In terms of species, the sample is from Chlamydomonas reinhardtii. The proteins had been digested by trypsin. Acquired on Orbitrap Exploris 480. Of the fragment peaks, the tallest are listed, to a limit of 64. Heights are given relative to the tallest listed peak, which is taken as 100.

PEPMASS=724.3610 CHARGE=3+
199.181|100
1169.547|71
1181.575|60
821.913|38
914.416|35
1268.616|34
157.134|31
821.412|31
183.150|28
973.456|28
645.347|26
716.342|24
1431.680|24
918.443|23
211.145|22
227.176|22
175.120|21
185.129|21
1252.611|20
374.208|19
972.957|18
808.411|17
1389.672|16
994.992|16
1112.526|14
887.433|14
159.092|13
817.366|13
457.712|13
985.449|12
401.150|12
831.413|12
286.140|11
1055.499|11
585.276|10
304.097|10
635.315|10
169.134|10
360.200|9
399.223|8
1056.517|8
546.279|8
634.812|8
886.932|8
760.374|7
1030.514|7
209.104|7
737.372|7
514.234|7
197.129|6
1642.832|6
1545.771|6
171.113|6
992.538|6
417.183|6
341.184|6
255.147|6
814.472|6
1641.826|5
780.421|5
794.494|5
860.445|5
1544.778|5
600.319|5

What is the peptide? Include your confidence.
LIGDMPIYVGGHSADVWANR, very strong, 99%

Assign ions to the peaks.
m/z 159.092: immonium W
m/z 171.113: IG internal
m/z 175.120: y1
m/z 183.150: PI-CO internal
m/z 199.181: a2
m/z 211.145: PI internal
m/z 227.176: b2
m/z 286.140: IGD internal
m/z 304.097: GDM internal
m/z 360.200: y3
m/z 374.208: PIY internal
m/z 399.223: b4
m/z 401.150: GDMP internal
m/z 417.183: IGDM internal
m/z 546.279: y4
m/z 585.276: y11++
m/z 634.812: y12++
m/z 635.315: y12++ isotope
m/z 645.347: y5
m/z 716.342: y13++
m/z 760.374: y6
m/z 821.412: y15++
m/z 821.913: y15++ isotope
m/z 831.413: y7
m/z 886.932: y16++
m/z 887.433: y16++ isotope
m/z 918.443: y8
m/z 972.957: y18++
m/z 973.456: y18++ isotope
m/z 1055.499: y9
m/z 1112.526: y10
m/z 1169.547: y11
m/z 1268.616: y12
m/z 1431.680: y13
m/z 1641.826: y15
m/z 1642.832: y15 isotope

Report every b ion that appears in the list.
b2 and b4.

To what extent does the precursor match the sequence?
Against the calculated m/z of 724.3616, the error is -0.8 ppm.